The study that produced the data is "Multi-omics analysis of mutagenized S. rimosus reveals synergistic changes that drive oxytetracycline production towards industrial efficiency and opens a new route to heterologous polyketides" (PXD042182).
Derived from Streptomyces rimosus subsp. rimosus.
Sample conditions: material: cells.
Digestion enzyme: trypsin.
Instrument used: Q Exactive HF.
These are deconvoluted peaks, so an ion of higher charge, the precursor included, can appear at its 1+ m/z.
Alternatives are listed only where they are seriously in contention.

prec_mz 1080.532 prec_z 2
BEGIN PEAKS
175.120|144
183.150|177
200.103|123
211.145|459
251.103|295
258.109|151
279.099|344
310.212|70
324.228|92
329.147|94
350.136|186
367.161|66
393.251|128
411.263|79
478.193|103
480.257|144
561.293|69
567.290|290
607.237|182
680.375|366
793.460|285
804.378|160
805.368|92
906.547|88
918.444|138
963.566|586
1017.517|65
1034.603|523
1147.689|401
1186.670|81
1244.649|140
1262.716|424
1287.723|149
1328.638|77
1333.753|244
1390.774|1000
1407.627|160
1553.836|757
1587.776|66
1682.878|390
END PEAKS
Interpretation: DYAQEYGADLAGLILSGTFR - firm
Mods: none | Monoisotopic mass: 2159.0535 Da | Explained intensity: 76% | Bonds covered: 16 of 19 | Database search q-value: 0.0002 | From protein: Phospholipase YtpA (ytpA, A0ABY3YV36) | Location: 123-142 | Observed mass: 2159.049 Da | Residues the ladder does not order: D1-Y2, G17-F19
Peak labels:
BEGIN PEAKS
175.120|144 = y1
183.150|177 = ?
200.103|123 = int(AQ)
211.145|459 = ?
251.103|295 = a2
258.109|151 = int(QE)
279.099|344 = b2
310.212|70 = ?
324.228|92 = ?
329.147|94 = int(AQE)
350.136|186 = b3
367.161|66 = ?
393.251|128 = ?
411.263|79 = ?
478.193|103 = b4
480.257|144 = y4
561.293|69 = ?
567.290|290 = y5
607.237|182 = b5
680.375|366 = y6
793.460|285 = y7
804.378|160 = ?
805.368|92 = ?
906.547|88 = y8
918.444|138 = ?
963.566|586 = y9
1017.517|65 = ?
1034.603|523 = y10
1147.689|401 = y11
1186.670|81 = ?
1244.649|140 = ?
1262.716|424 = y12
1287.723|149 = ?
1328.638|77 = ?
1333.753|244 = y13
1390.774|1000 = y14
1407.627|160 = ?
1553.836|757 = y15
1587.776|66 = ?
1682.878|390 = y16
END PEAKS